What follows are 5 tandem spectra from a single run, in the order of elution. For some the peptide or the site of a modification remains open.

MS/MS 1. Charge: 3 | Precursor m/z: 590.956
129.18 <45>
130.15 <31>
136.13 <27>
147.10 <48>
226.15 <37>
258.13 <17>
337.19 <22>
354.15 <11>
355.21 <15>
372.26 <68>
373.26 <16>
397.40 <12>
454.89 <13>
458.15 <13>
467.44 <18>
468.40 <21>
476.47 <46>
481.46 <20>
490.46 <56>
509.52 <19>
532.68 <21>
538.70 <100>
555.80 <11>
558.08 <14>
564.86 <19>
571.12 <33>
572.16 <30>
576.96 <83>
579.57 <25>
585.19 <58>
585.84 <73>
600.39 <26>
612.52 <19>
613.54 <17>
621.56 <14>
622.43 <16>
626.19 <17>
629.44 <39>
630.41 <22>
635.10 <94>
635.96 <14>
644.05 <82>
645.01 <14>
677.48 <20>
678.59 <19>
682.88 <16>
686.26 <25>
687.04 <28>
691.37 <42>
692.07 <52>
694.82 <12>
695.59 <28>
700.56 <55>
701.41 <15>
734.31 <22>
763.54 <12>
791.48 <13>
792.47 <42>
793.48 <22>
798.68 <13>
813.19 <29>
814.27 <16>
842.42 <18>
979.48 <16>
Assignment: [Carbamyl]-DSHTRTTHYGSLPQK (tentative)
Labelled peaks:
147.10 y1
372.26 y3
629.44 y6
792.47 y7
694.82 y12++
763.54 y13++
538.70 y14+++
842.42 b7
979.48 b8
490.46 b8++
600.39 b10++
644.05 b11++
700.56 b12++
813.19 b14++
129.18 y1-H2O
258.13 y2-NH3
481.46 b8-H2O++
691.37 b12-H2O++
355.21 a3 or y3-NH3
585.19 precursor-H2O+++
136.13 immonium Y
373.26 y3 iso1
793.48 y7 iso1

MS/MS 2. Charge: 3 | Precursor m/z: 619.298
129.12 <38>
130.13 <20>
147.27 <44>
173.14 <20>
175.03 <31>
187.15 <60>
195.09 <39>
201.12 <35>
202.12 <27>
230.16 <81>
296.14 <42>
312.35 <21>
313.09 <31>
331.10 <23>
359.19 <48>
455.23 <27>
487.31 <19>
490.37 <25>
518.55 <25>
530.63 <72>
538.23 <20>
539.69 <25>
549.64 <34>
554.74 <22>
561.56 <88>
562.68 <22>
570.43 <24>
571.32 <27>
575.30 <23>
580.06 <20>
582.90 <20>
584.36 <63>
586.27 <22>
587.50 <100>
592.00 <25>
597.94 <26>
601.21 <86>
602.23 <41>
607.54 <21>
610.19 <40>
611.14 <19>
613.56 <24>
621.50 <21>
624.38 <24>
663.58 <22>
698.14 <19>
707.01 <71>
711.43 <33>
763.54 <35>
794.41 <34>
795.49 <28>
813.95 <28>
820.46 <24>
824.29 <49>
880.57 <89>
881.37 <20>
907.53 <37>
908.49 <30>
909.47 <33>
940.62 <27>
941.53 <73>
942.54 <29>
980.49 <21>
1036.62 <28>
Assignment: TQTISNSGSAN[Deamidated]GIHQPDK (fairly confident)
Labelled peaks:
147.27 y1
359.19 y3
487.31 y4
624.38 y5
794.41 y7
909.47 y8
455.23 y8++
980.49 y9
663.58 y13++
707.01 y14++
763.54 y15++
813.95 y16++
230.16 b2
331.10 b3
129.12 y1-H2O
613.56 precursor-H2O+++

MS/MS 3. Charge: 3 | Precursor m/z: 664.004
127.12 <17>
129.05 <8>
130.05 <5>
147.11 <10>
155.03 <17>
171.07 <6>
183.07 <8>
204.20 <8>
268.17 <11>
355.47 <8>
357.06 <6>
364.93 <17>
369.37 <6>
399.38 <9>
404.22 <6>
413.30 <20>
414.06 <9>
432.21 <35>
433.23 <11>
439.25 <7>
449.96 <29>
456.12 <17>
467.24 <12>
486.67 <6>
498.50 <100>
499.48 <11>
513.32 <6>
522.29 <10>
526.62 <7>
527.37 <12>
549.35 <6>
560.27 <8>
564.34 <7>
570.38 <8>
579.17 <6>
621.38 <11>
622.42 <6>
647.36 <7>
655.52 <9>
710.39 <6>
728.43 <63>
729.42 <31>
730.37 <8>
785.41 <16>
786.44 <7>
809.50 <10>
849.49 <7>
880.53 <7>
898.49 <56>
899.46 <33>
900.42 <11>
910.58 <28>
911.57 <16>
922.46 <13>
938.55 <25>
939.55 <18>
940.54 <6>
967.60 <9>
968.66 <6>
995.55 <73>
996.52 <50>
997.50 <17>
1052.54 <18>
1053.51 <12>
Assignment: DGARGLTGPIGPP[Oxidation]GPAGAP[Oxidation]GDK (tentative)
Labelled peaks:
147.11 y1
432.21 y4
560.27 y6
785.41 y9
898.49 y10
449.96 y10++
1052.54 y12
570.38 b6
413.30 b9++
938.55 b10
922.46 b21++
129.05 y1-H2O
880.53 y10-H2O
155.03 b2-H2O
439.25 b5-H2O
910.58 a10
364.93 b8++ or y8++
498.50 b11++ or y11++
728.43 y8 or b8
995.55 y11 or b11
433.23 y4 iso1
786.44 y9 iso1
899.46 y10 iso1
939.55 b10 iso1
1053.51 y12 iso1

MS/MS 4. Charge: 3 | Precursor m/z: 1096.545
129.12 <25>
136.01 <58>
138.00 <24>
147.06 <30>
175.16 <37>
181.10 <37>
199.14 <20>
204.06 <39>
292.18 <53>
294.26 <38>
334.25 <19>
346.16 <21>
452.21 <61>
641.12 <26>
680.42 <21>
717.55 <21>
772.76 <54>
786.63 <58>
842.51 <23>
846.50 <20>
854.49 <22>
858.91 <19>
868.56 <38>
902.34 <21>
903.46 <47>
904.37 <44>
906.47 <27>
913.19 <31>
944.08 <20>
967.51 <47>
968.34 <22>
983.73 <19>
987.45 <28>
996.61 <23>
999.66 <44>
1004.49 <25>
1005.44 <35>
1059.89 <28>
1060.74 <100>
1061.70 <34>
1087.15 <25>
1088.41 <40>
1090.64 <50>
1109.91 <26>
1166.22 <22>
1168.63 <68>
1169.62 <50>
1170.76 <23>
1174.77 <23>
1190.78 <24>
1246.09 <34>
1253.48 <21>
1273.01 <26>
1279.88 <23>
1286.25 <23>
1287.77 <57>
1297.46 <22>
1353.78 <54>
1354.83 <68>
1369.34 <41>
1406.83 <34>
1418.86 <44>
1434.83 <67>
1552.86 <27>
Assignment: YQPEGGRDAISIFHYAKGQPYIDEVGTFK isolated at M+1 (confident)
Labelled peaks:
147.06 y1
294.26 y2
680.42 y6
1168.63 y10
1353.78 y12
1552.86 y14
292.18 b2
1287.77 b12
1434.83 b13
786.63 b14++
967.51 b17++
1059.89 b19++
913.19 b24+++
129.12 y1-H2O
452.21 y4 or b8++
858.91 y15++ or b15-H2O++
903.46 b8 or b16++
1090.64 precursor-H2O+++
136.01 immonium Y
1169.62 y10 iso1

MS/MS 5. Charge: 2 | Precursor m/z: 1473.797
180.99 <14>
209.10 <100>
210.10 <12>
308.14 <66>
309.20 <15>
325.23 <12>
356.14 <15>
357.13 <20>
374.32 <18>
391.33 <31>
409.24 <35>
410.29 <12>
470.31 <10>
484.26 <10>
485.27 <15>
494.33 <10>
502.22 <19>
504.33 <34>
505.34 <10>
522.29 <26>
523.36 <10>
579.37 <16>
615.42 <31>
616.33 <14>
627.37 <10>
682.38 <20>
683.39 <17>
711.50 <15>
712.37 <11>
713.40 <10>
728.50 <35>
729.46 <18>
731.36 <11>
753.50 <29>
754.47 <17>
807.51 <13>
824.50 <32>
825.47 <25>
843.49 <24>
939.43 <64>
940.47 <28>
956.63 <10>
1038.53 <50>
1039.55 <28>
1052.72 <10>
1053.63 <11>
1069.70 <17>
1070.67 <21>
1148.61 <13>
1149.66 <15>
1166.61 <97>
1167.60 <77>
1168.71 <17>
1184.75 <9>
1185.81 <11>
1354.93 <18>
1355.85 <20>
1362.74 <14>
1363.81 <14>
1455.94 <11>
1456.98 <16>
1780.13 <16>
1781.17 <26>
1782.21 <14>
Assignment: AHVTLGCAADVQPVQTGLDLLDILQQVK isolated at M+1 (confident)
Labelled peaks:
374.32 y3
502.22 y4
615.42 y5
728.50 y6
843.49 y7
956.63 y8
1069.70 y9
1184.75 y10
1354.93 y12
1455.94 y13
1780.13 y16
209.10 b2
308.14 b3
409.24 b4
522.29 b5
579.37 b6
682.38 b7
753.50 b8
824.50 b9
939.43 b10
1038.53 b11
1166.61 b12
1362.74 b14
484.26 y4-H2O
485.27 y4-NH3
711.50 y6-NH3
391.33 b4-H2O
504.33 b5-H2O
1148.61 b12-H2O
1149.66 b12-NH3
180.99 a2
494.33 a5
410.29 b4 iso1
505.34 b5-H2O iso1
523.36 b5 iso1
616.33 y5 iso1
729.46 y6 iso1
754.47 b8 iso1
940.47 b10 iso1
1039.55 b11 iso1
1167.60 b12 iso1
1363.81 b14 iso1

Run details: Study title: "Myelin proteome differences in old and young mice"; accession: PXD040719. The biological material was derived from Mus musculus. Recorded for this sample: strain: C57BL/6J; material: sciatic nerve myelin fraction (pooled nerves); extract: myelin isolated by sucrose gradient ultracentrifugation. Peptides were generated by digestion with trypsin. The fragmentation method was HCD, and the measurements were made on Orbitrap Fusion Lumos. Fragment tolerance: 0.5 m/z.